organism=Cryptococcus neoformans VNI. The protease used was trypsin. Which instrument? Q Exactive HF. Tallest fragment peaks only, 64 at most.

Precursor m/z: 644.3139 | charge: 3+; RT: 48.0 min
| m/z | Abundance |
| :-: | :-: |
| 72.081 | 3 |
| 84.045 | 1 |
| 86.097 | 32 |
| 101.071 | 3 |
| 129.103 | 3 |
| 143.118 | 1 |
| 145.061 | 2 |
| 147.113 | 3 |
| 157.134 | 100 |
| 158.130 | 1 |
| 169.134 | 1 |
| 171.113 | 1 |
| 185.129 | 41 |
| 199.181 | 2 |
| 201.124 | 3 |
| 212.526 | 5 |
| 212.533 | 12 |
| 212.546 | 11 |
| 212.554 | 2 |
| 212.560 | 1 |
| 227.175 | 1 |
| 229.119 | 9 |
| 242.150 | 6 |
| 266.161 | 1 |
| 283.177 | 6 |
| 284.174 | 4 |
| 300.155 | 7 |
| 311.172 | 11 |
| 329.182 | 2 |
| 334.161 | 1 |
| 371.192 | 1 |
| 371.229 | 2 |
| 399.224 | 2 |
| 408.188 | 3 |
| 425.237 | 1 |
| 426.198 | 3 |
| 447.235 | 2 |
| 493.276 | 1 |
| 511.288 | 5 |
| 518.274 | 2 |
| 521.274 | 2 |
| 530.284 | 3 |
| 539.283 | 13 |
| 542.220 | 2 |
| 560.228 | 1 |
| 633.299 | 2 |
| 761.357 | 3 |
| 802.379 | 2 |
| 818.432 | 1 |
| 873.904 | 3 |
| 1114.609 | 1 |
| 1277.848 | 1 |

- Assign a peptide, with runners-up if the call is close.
    AIGSGSEAAQQGLQDAYHK (firm)

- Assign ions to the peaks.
  84.045,imm E-H2O
86.097,imm L/I
101.071,imm Q
129.103,y1-H2O
143.118,internal-IG-CO
145.061,internal-GS
147.113,y1
157.134,a2
171.113,internal-IG
185.129,b2
242.150,b3
266.161,y2-H2O
284.174,y2
311.172,b4-H2O
329.182,b4
447.235,y3
518.274,y4
633.299,y5
761.357,y6
873.904,y17(2+)

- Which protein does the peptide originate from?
  Proteasome subunit alpha type (CNAG_05475, J9VWU5), residues 170 to 188.

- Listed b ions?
  b2, b3 and b4.

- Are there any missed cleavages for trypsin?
  None.